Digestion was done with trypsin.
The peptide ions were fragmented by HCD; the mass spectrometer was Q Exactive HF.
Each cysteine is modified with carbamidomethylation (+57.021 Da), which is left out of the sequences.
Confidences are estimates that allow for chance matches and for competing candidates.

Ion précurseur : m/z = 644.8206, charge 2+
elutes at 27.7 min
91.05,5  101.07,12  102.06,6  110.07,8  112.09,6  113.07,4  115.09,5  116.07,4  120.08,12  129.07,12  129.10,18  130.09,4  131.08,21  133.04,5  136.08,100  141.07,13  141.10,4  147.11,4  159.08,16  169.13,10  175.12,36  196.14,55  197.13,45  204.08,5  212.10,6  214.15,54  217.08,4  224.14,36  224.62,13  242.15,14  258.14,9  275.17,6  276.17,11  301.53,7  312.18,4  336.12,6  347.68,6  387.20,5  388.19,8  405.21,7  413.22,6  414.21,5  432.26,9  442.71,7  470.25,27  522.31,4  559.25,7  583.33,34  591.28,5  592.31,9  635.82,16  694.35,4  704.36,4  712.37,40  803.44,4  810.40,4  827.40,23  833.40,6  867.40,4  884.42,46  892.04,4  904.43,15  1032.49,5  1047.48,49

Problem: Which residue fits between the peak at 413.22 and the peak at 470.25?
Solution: The spacing comes out at 57.03. That corresponds to glycine (G), residue mass 57.02.

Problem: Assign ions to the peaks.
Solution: 175.12 y1+, 276.17 y2+, 413.22 y3+, 470.25 y4+, 583.33 y5+, 712.37 y6+, 827.40 y7+, 884.42 y8+, 442.71 y8++, 1047.48 y9+, 242.15 b2+, 405.21 b3+, 347.68 y6-H2O++, 867.40 y8-NH3+, 224.14 b2-H2O+, 387.20 b3-H2O+, 388.19 b3-NH3+, 559.25 b5-H2O+, 101.07 a1+, 214.15 a2+, 336.12 YGN[+0.9840] internal, 102.06 imm(E), 110.07 imm(H), 112.09 imm(R-NH3), 136.08 imm(Y)

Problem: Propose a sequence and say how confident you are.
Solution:
1. QLYGN[+0.9840]ELGHTR 0.99

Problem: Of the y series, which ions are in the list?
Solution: y1, y2, y3, y4, y5, y6, y7, y8 and y9.

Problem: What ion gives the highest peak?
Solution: That peak, m/z 136.08, is imm(Y): the immonium ion of tyrosine.

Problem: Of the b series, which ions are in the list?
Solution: b2 and b3.

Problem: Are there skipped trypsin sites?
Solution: Missed sites: 0.